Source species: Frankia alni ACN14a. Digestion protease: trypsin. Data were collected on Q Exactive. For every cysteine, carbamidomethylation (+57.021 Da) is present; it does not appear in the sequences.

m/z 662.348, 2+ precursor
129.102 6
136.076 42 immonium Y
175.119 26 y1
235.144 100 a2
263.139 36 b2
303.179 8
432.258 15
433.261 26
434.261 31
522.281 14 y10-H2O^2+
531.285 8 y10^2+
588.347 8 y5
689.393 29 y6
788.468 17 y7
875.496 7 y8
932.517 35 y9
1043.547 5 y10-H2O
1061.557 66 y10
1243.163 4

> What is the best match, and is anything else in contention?
YVEGSVTTSPKR
Estimated probability: 99%

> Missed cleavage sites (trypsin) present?
Missed cleavage count: 1; located after K11.